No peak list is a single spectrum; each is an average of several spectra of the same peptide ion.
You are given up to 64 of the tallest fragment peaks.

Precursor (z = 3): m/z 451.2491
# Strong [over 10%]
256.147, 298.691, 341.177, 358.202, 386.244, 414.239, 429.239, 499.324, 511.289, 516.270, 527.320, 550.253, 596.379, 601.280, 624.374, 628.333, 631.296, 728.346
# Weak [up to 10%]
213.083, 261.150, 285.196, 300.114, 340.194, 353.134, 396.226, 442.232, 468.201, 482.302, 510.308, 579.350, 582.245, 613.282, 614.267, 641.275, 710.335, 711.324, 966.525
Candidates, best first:
- RKEPLPDSAPNK (near certain)
Modified residues: none | Chemical formula: C58H98N18O19 | Intensity explained: 79% | Bond coverage: 9 of 11 | Order not shown by the fragments: R1-K2, N11-K12
Peak assignments: {"728.35": "y7", "596.38": "a5", "358.20": "y3", "631.30": "y6", "624.37": "b5", "414.24": "b3", "516.27": "y5", "386.24": "a3", "511.29": "b4", "256.15": "b4^2", "341.18": "y3-17", "429.24": "y4", "285.20": "b2", "582.25": "internal PDSAPN", "711.32": "y7-17", "300.11": "internal PDS", "261.15": "y2", "396.23": "b3-18", "710.34": "y7-18", "613.28": "y6-18", "340.19": "y3-18", "468.20": "internal PDSAP", "614.27": "y6-17", "213.08": "internal PD"}

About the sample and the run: The biological source of the sample is Zea mays. Acquired with CID fragmentation.